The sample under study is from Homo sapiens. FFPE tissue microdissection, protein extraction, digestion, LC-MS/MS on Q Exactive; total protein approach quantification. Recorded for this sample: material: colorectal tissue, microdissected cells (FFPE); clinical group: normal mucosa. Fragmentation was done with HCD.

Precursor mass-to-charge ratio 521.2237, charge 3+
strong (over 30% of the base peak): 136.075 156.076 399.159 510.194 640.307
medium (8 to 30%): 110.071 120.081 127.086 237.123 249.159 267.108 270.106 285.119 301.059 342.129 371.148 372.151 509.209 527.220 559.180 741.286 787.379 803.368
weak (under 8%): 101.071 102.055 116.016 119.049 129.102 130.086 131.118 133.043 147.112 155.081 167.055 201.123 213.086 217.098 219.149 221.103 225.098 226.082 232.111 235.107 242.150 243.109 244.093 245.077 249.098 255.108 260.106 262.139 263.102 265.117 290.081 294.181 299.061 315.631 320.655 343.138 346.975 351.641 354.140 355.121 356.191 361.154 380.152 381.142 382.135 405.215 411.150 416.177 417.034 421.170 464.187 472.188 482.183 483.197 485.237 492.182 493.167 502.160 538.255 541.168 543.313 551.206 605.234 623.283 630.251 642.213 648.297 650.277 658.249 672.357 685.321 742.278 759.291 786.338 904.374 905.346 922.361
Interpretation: GPDEC[Carbamidomethyl]VTYIQNEH 99%
Molecular formula: C65H96N18O25S
Monoisotopic mass: 1560.6515 Da
Observed mass: 1560.649 Da
Stretches of unproven order: G1-P2, E4-C5, Q10-N11
Annotated peaks: 101.07: imm. Q, 102.06: imm. E, 110.07: imm. H, 127.09: a2, 133.04: imm. C(cam), 136.08: imm. Y, 155.08: b2, 156.08: y1, 201.12: int VT, 213.09: int PD, 226.08: int NE-H2O, 232.11: int C[Carbamidomethyl]V-CO, 237.12: int TY-CO, 242.15: int IQ, 243.11: int QN, 244.09: int NE, 245.08: int DE, 255.11: y4-H2O++, 260.11: int C[Carbamidomethyl]V, 265.12: int TY, 267.11: y2-H2O, 270.11: b3, 285.12: y2, 290.08: int EC[Carbamidomethyl], 320.66: y5++, 342.13: int PDE, 354.14: int QNE-H2O, 356.19: int IQN, 361.15: int C[Carbamidomethyl]VT, 372.15: int QNE, 381.14: b4-H2O, 382.14: y3-NH3, 405.22: int YIQ, 485.24: int IQNE, 502.16: int PDEC[Carbamidomethyl], 509.21: y4-H2O, 510.19: y4-NH3, 527.22: y4, 541.17: b5-H2O, 559.18: b5, 623.28: y5-NH3, 630.25: a6, 640.31: y5, 658.25: b6, 741.29: b7-H2O, 759.29: b7, 786.34: y6-NH3, 803.37: y6, 922.36: b8